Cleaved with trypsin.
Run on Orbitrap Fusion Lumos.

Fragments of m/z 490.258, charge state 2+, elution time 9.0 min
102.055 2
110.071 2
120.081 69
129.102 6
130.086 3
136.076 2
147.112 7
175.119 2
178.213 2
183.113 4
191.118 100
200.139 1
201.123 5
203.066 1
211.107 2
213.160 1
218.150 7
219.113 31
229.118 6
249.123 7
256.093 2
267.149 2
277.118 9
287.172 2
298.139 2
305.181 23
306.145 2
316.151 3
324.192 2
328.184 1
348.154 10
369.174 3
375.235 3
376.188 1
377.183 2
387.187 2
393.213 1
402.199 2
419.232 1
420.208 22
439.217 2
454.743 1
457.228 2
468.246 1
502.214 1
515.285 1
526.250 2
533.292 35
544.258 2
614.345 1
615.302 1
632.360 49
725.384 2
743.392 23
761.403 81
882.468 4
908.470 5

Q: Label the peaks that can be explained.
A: 147.11 y1, 218.15 y2, 305.18 y3, 420.21 y4, 533.29 y5, 267.15 y5²⁺, 632.36 y6, 761.40 y7, 908.47 y8, 454.74 y8²⁺, 219.11 b2, 348.15 b3, 129.10 y1-H2O, 130.09 y1-NH3, 200.14 y2-H2O, 201.12 y2-NH3, 287.17 y3-H2O, 402.20 y4-H2O, 515.29 y5-H2O, 614.35 y6-H2O, 743.39 y7-H2O, 191.12 a2, 203.07 internal DS, 211.11 internal EV-H2O, 213.16 internal VL, 229.12 internal EV, 249.12 internal FE-CO, 277.12 internal FE, 298.14 internal LDS-H2O, 316.15 internal LDS, 328.18 internal VLD, 376.19 internal FEV, 387.19 internal LDSA, 457.23 internal EVLD, 102.06 imm E, 120.08 imm F

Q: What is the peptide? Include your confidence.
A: AFEVLDSAK 99%

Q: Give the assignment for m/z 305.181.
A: m/z 305.181 represents y3, namely the last 3 residues (SAK), charge 1+.